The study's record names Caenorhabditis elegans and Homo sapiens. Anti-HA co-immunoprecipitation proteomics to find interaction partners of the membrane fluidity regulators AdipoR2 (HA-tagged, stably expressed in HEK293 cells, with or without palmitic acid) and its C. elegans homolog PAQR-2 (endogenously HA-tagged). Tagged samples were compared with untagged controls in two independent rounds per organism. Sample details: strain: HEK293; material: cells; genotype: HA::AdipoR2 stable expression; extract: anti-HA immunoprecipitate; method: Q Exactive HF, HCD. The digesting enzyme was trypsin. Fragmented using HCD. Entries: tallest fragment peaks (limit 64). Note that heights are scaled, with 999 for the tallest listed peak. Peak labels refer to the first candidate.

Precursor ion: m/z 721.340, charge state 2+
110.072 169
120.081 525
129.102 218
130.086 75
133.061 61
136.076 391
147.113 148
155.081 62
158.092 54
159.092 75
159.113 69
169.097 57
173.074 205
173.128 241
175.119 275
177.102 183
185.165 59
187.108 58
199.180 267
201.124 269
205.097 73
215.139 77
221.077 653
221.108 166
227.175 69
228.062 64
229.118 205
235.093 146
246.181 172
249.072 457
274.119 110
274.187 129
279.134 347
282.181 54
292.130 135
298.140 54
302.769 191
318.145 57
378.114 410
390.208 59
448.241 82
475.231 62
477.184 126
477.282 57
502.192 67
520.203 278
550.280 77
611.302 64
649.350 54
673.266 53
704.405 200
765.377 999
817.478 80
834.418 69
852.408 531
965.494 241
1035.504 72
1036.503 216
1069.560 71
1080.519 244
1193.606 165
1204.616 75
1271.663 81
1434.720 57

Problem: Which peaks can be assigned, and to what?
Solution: 147.113 [y1]; 246.181 [y2]; 448.241 [y4]; 611.302 [y5]; 765.377 [y7]; 852.408 [y8]; 965.494 [y9]; 1080.519 [y10]; 1193.606 [y11]; 249.072 [b2]; 477.184 [b4]; 129.102 [y1-H2O]; 130.086 [y1-NH3]; 221.077 [a2]; 318.145 [int(PGY)]; 378.114 [int(C(mmts)LD)]; 520.203 [int(PGYSD)]; 136.076 [imm. Y]

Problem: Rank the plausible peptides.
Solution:
#1 VC(mmts)LDLSPGYSDVK [high]

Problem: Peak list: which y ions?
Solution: y1, y2, y4, y5, y7, y8, y9, y10 and y11.

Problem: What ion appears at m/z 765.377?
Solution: Peak m/z 765.377 -> y7: the last 7 residues (PGYSDVK), charge 1+.

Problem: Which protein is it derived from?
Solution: Alpha-2-macroglobulin-like protein 1 (A2ML1, A8K2U0, Homo sapiens), residues 39 to 51.

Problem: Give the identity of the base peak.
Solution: mz=765.377; ion=y7; description=the last 7 residues (PGYSDVK), charge 1+